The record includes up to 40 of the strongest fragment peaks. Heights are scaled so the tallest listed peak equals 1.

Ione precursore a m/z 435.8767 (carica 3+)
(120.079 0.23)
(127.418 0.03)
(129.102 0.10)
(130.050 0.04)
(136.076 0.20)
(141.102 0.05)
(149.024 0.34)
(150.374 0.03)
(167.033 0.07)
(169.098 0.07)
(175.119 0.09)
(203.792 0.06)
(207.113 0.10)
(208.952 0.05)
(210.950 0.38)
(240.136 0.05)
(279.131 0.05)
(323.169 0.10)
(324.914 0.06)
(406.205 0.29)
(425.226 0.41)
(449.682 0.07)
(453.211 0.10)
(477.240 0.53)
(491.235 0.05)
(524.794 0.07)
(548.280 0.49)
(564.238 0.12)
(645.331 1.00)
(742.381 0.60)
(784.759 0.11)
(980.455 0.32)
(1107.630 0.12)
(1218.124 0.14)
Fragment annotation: 175.119: y1 +R; 406.205: y4 +GSS; 477.240: y5 +A; 548.280: y6 +A; 645.331: y7 +P; 323.169: y7²⁺; 742.381: y8 +P; 564.238: b5; 207.113: a2; 141.102: PA-CO internal; 169.098: PA internal; 240.136: PAA internal; 120.079: immonium F
Candidate: FSSNQPPAAGSSR (near certain)
Modifications: none; Chemical formula: C54H84N18O20; Theoretical neutral mass: 1304.6109 Da; Error: -2.0 ppm; Explained intensity: 57%; Bond coverage: 6 of 12; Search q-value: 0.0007; Protein: Inverted formin-2 (INF2, Q27J81); Residues: 1116-1128; Species: Homo sapiens

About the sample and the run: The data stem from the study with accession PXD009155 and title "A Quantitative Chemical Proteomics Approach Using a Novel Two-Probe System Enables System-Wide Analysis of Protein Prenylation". The study covers Homo sapiens and Mus musculus. Enzyme used for proteolysis: trypsin. Spectrometer: Q Exactive.